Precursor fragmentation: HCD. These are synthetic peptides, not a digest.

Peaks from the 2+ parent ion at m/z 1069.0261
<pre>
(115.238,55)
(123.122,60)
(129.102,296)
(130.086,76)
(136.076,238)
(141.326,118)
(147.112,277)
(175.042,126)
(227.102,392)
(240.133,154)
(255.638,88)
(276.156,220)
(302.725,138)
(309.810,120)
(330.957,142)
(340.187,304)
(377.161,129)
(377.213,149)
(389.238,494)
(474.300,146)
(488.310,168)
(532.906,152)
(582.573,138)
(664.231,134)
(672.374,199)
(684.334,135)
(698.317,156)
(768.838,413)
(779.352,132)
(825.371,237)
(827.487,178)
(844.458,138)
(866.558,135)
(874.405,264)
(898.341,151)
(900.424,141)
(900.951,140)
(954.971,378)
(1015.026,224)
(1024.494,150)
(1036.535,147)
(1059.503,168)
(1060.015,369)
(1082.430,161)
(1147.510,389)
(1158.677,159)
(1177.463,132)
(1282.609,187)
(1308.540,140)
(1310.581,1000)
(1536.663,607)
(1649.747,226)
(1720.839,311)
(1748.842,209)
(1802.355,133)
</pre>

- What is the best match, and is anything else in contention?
  LDMGSRVDGSEYPELVLEK - 99%

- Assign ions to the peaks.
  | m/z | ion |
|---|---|
| 147.112 | y1 |
| 276.156 | y2 |
| 389.238 | y3 |
| 488.310 | y4 |
| 827.487 | y7 |
| 954.971 | y17++ |
| 874.405 | b8 |
| 1147.510 | b11 |
| 1310.581 | b12 |
| 1536.663 | b14 |
| 768.838 | b14++ |
| 1649.747 | b15 |
| 825.371 | b15++ |
| 1748.842 | b16 |
| 129.102 | y1-H2O |
| 130.086 | y1-NH3 |
| 1060.015 | p-H2O++ |
| 227.102 | int PE |
| 340.187 | int PEL |
| 136.076 | Y immonium |

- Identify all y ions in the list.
  y1, y2, y3, y4, y7 and y17.

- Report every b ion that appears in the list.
  b8, b11, b12, b14, b15 and b16.

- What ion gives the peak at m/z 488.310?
  The signal at m/z 488.310 corresponds to y4, namely the last 4 residues (VLEK), charge 1+.